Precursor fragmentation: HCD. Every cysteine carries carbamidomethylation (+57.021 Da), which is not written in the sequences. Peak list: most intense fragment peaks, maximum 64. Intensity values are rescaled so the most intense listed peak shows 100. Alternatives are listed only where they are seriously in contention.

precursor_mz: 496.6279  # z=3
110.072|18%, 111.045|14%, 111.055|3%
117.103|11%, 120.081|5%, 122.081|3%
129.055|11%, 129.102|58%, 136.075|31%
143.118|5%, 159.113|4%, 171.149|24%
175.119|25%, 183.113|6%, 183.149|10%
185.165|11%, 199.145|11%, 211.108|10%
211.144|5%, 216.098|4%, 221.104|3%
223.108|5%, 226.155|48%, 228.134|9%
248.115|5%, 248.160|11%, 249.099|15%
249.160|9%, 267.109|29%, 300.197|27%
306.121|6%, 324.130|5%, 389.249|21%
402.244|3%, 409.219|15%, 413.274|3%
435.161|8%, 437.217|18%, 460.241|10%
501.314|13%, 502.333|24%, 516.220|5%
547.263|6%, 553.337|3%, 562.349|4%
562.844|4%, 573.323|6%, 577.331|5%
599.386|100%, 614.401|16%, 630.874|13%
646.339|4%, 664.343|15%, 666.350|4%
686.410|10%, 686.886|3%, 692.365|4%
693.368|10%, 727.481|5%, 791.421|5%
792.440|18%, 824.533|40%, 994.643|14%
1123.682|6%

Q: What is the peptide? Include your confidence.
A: VQHEGLPKPLTLR
Conf.: 0.99
Close rivals: n/a

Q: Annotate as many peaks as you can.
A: 110.072 = immonium H, 175.119 = y1, 211.108 = b2-NH3, 228.134 = b2, 300.197 = y5 2+, 306.121 = int HEG-H2O, 324.130 = int HEG, 389.249 = y3, 437.217 = int HEGL, 502.333 = y4, 553.337 = y10-H2O 2+, 562.349 = y10 2+, 599.386 = y5, 630.874 = y11 2+, 664.343 = b6, 727.481 = y6, 824.533 = y7, 994.643 = y9, 1123.682 = y10

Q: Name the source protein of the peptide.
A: HLA class I histocompatibility antigen, A alpha chain (HLA-A, P04439), residues 285 to 297; it is shared, with other genes numbering 1.